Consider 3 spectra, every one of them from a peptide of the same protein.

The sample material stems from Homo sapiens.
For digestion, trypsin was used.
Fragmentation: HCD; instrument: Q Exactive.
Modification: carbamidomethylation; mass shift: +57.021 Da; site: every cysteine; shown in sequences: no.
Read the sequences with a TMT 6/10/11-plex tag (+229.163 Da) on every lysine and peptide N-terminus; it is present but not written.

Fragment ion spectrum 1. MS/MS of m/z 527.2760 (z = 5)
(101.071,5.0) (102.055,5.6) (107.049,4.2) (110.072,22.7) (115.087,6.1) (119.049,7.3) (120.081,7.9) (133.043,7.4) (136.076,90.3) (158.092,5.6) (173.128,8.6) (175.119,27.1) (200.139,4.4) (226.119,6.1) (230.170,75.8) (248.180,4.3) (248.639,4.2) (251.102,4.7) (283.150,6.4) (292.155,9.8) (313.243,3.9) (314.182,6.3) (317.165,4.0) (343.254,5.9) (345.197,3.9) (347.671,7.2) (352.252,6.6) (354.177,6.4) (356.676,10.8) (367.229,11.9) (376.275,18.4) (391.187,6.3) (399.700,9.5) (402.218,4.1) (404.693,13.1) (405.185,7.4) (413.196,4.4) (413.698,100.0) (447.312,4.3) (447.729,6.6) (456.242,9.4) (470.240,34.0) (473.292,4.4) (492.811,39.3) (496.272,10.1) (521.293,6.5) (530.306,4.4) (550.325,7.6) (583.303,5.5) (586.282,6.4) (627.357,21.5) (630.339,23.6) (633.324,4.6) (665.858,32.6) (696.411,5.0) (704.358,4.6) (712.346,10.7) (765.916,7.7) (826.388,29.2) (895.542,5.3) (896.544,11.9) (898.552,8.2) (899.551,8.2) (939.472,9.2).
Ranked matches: {"HESENLYSIACDKPQQVR": "high"}
Fragment assignments:
| m/z | ion |
|---|---|
| 101.071 | immonium Q |
| 102.055 | immonium E |
| 110.072 | immonium H |
| 133.043 | immonium C(cam) |
| 136.076 | immonium Y |
| 158.092 | y1-NH3 |
| 175.119 | y1 |
| 226.119 | int(PQ) |
| 230.170 | intact tag |
| 248.639 | b2 2+ |
| 251.102 | int(YS) |
| 283.150 | b3-H2O 2+ |
| 292.155 | b3 2+ |
| 314.182 | y5 2+ |
| 347.671 | b4-H2O 2+ |
| 354.177 | int(PQQ) |
| 356.676 | b4 2+ |
| 367.229 | b1 |
| 404.693 | b5-H2O 2+ |
| 405.185 | b5-NH3 2+ |
| 413.698 | b5 2+ |
| 470.240 | b6 2+ |
| 473.292 | int(DK) |
| 492.811 | y6 2+ |
| 496.272 | b2 |
| 530.306 | y4 |
| 550.325 | y7 2+ |
| 583.303 | b3 |
| 586.282 | b8-H2O 2+ |
| 627.357 | y5 |
| 630.339 | y8 2+ |
| 633.324 | int(CDK) |
| 665.858 | y9 2+ |
| 704.358 | int(ACDK) |
| 712.346 | b4 |
| 765.916 | y11 2+ |
| 826.388 | b5 |
| 939.472 | b6 |

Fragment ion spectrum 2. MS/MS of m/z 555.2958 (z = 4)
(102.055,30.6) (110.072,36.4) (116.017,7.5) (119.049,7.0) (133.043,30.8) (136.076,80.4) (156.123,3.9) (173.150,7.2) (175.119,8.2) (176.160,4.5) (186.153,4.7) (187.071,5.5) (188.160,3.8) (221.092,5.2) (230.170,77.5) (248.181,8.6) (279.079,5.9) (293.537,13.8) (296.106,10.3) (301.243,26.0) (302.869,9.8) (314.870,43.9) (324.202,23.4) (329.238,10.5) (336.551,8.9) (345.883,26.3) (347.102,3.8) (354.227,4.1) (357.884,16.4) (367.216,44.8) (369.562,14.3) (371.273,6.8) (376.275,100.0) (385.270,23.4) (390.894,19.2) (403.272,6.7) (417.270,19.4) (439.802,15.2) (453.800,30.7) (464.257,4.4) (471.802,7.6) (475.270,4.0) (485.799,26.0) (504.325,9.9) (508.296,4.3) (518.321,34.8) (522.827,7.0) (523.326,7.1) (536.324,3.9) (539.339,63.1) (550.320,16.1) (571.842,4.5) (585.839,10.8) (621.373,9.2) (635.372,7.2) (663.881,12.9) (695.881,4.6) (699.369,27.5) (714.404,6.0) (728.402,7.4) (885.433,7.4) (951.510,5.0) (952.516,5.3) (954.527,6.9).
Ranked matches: {"VM(+15.99)KHEAYGECYK": "high"}
Fragment assignments:
| m/z | ion |
|---|---|
| 102.055 | immonium E |
| 110.072 | immonium H |
| 133.043 | immonium C(cam) |
| 136.076 | immonium Y |
| 187.071 | int(GE) |
| 221.092 | int(YG) |
| 230.170 | intact tag |
| 301.243 | a1 |
| 324.202 | b4 3+ |
| 329.238 | b1 |
| 347.102 | int(GEC) |
| 367.216 | b5 3+ |
| 376.275 | y1 |
| 390.894 | b6 3+ |
| 417.270 | b3 2+ |
| 464.257 | b8 3+ |
| 485.799 | b4 2+ |
| 539.339 | y2 |
| 550.320 | b5 2+ |
| 585.839 | b6 2+ |
| 695.881 | b8 2+ |
| 699.369 | y3 |
| 885.433 | y5 |

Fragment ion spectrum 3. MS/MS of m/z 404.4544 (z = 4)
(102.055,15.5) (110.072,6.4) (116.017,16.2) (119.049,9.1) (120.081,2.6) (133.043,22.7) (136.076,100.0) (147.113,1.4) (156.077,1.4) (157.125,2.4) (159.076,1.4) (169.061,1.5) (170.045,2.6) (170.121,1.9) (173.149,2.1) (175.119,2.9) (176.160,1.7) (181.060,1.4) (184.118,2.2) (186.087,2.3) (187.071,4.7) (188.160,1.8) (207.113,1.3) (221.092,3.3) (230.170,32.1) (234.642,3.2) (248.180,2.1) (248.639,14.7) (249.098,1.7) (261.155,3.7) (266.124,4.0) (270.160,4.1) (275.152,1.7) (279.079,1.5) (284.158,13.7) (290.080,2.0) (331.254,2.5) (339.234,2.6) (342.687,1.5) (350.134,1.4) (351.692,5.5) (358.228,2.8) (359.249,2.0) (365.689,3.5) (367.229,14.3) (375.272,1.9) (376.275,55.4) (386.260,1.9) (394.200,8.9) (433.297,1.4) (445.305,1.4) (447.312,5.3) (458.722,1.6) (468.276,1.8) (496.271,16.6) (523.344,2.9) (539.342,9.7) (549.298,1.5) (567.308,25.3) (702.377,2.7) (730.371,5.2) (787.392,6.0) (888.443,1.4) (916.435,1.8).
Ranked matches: {"HEAYGECYK": "high"}
Fragment assignments:
| m/z | ion |
|---|---|
| 102.055 | immonium E |
| 110.072 | immonium H |
| 133.043 | immonium C(cam) |
| 136.076 | immonium Y |
| 159.076 | int(GE-CO) |
| 169.061 | int(GE-H2O) |
| 184.118 | b1 2+ |
| 187.071 | int(GE) |
| 221.092 | int(YG) |
| 230.170 | intact tag |
| 248.639 | b2 2+ |
| 275.152 | b3-H2O 2+ |
| 284.158 | b3 2+ |
| 290.080 | int(EC) |
| 339.234 | a1 |
| 350.134 | int(YGE) |
| 359.249 | y1-NH3 |
| 365.689 | b4 2+ |
| 367.229 | b1 |
| 376.275 | y1 |
| 394.200 | b5 2+ |
| 458.722 | b6 2+ |
| 468.276 | a2 |
| 496.271 | b2 |
| 539.342 | y2 |
| 549.298 | b3-H2O |
| 567.308 | b3 |
| 702.377 | a4 |
| 730.371 | b4 |
| 787.392 | b5 |
| 888.443 | a6 |
| 916.435 | b6 |

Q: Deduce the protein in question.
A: Collagen alpha-2(VI) chain (COL6A2, P12110).

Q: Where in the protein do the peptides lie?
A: VMKHEAYGECYK (237-248), HEAYGECYK (240-248), HESENLYSIACDKPQQVR (767-784).

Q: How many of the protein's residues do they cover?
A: 3% of the protein: 30 of 1019 residues.